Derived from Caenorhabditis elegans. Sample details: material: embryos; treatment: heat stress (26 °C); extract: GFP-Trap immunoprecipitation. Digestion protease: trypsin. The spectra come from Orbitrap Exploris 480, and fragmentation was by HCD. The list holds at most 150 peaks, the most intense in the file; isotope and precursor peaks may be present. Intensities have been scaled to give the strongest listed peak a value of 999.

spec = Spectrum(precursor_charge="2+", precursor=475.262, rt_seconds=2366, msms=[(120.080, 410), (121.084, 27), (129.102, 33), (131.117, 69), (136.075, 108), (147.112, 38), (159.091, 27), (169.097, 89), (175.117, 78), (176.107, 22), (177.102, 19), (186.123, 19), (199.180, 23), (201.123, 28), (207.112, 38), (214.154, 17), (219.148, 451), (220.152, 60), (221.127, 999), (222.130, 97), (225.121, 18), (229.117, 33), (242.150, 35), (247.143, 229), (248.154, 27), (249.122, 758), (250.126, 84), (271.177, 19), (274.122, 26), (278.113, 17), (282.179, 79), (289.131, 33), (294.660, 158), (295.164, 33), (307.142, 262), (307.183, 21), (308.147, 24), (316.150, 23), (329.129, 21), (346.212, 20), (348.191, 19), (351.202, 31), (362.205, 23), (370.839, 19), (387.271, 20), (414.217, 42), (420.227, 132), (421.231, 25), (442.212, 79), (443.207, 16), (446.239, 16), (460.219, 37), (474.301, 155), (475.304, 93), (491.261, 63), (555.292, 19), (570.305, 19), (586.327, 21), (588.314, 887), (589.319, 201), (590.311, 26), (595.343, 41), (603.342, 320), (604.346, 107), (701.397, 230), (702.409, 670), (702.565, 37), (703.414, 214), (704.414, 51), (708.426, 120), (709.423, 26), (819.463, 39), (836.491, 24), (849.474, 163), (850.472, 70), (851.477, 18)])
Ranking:
#1 TFIPALC[Carbamidomethyl]K: confident, 99%
Mods: carbamidomethylation on C7; Formula: C44H72N10O11S; Calculated mass: 948.5103 Da; Bonds covered: 6 of 7; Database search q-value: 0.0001; Protein: E3 ubiquitin-protein ligase hecd-1 (hecd-1, V6CLA2); Protein positions: 52-59; Neutral mass: 948.509 Da
Ion assignments:
120.080 → immonium F
121.084 → immonium F iso1
129.102 → y1-H2O
147.112 → y1
169.097 → int PA
221.127 → a2
222.130 → a2 iso1
249.122 → b2
250.126 → b2 iso1
274.122 → int LC[Carbamidomethyl]
282.179 → int IPA
289.131 → y2-H2O
294.660 → y5++
295.164 → y5++ iso1
307.142 → y2
308.147 → y2 iso1
351.202 → y6++
362.205 → b3
420.227 → y3
421.231 → y3 iso1
442.212 → int PALC[Carbamidomethyl]
491.261 → y4
588.314 → y5
589.319 → y5 iso1
701.397 → y6